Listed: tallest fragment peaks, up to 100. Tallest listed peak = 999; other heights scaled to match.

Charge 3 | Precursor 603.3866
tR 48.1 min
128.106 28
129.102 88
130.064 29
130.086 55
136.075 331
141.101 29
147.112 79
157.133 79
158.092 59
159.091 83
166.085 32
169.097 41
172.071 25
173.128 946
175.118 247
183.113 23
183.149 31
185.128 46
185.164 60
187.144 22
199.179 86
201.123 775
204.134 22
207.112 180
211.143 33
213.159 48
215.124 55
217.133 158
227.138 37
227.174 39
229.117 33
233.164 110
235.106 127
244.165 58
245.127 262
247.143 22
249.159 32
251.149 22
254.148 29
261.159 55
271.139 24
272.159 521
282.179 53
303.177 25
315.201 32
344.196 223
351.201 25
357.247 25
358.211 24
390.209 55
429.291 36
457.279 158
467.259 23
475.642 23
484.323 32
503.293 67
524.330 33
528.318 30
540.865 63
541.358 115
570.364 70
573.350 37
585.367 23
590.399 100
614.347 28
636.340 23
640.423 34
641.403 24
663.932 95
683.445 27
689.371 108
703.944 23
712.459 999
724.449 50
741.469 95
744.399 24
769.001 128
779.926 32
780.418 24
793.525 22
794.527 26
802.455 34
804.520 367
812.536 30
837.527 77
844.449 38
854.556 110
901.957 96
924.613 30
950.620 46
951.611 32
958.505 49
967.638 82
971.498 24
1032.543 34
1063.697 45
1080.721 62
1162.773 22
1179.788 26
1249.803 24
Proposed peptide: SLALPFVLILTVPLRR
Match confidence: very strong
Mods: none
Calculated mass: 1807.1448 Da
Matched intensity: 72%
Cleavages seen: 12 of 15
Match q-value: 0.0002
Protein match: Band 3 anion transport protein (SLC4A1, P02730)
Position in protein: 856-871
Taxon: Homo sapiens
Cleavage: one end was not made by the enzyme
Residues the ladder does not order: S1-L2, P13-R15
Peaks accounted for:
m/z 157.133: internal LA-CO
m/z 158.092: y1-NH3
m/z 173.128: a2
m/z 175.118: y1
m/z 183.113: b2-H2O
m/z 183.149: internal LP-CO
m/z 185.128: internal LA
m/z 185.164: internal VL-CO
m/z 199.179: internal LI-CO
m/z 201.123: b2
m/z 211.143: internal LP
m/z 213.159: internal VL
m/z 217.133: internal PF-CO
m/z 227.174: internal LI
m/z 244.165: a3
m/z 245.127: internal PF
m/z 247.143: internal FV
m/z 254.148: b3-H2O
m/z 272.159: b3
m/z 282.179: internal ALP
m/z 344.196: internal PFV
m/z 358.211: internal LPF
m/z 457.279: internal LPFV
m/z 484.323: y8++
m/z 524.330: y4-NH3
m/z 540.865: y9++
m/z 541.358: y4
m/z 570.364: internal PFVLI
m/z 590.399: y10++
m/z 640.423: y5
m/z 663.932: y11++
m/z 683.445: internal PFVLIL
m/z 703.944: y12-NH3++
m/z 712.459: y12++
m/z 724.449: y6-NH3
m/z 741.469: y6
m/z 769.001: y13++
m/z 804.520: y14++
m/z 837.527: y7-NH3
m/z 854.556: y7
m/z 950.620: y8-NH3
m/z 967.638: y8
m/z 1063.697: y9-NH3
m/z 1080.721: y9
m/z 1162.773: y10-NH3
m/z 1179.788: y10

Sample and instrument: Sample: Homo sapiens. Proteins were cut into peptides with trypsin. How were the spectra acquired? On Q Exactive, using HCD.